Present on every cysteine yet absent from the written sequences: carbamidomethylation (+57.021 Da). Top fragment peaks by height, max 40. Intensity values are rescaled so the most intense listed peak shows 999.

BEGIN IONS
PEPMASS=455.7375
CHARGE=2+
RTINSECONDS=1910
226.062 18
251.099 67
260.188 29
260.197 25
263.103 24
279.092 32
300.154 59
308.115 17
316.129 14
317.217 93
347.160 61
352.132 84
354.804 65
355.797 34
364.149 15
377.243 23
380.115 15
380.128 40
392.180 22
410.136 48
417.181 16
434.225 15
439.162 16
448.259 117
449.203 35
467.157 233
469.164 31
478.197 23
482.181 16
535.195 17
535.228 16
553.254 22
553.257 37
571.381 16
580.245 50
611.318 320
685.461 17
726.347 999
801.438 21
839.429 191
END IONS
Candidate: ALDYMGLK
How sure: 99%
Other candidates: n/a
PTMs: none | Formula: C41H67N9O12S | Share of listed intensity explained: 73% | Cleavages seen: 6 of 7 | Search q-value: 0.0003 | Source protein: 3-isopropylmalate dehydratase large subunit (leuC, B8GY66) | Taxon: Caulobacter vibrioides | Observed mass: 909.460 Da
Assigned peaks: 726.35 (y6) | 611.32 (y5) | 467.16 (int(DYMG)) | 839.43 (y7) | 448.26 (y4) | 317.22 (y3) | 352.13 (int(YMG)) | 300.15 (b3) | 410.14 (int(DYM)) | 260.20 (y2) | 392.18 (int(LDY))

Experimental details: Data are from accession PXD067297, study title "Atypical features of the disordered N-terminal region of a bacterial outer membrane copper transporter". Sample source (organism): Caulobacter vibrioides NA1000. Sample conditions: strain: NA1000; medium: PYE. The protein sample was treated with trypsin for digestion. Instrument: timsTOF Pro.